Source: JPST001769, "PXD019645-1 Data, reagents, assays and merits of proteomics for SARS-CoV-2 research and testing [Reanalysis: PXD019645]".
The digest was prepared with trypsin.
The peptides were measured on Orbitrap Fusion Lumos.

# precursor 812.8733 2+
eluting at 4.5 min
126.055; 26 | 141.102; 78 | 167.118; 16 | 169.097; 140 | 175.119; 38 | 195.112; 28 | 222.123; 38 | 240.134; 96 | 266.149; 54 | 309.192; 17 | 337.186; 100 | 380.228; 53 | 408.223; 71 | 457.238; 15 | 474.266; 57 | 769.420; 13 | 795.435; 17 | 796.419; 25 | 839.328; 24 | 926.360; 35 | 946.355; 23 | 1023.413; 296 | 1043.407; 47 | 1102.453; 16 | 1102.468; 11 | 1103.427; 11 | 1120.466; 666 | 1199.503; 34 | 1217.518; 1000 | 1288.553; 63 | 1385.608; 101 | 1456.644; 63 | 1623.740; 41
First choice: APAPAPPPSGSTSC[+57.0215]GDR
Estimated confidence: 0.99
Mass error: +0.6 ppm | Explained intensity: 91% | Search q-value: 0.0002 | Observed mass: 1623.732 Da
Explained peaks: 175.119 y1, 839.328 y8, 926.360 y9, 1023.413 y10, 1120.466 y11, 1217.518 y12, 1288.553 y13, 1385.608 y14, 1456.644 y15, 169.097 b2, 240.134 b3, 337.186 b4, 408.223 b5, 1102.453 y11-H2O, 1199.503 y12-H2O, 222.123 b3-H2O, 141.102 a2, 309.192 a4, 380.228 a5, 167.118 internal PP-CO, 195.112 internal PP, 266.149 internal PAP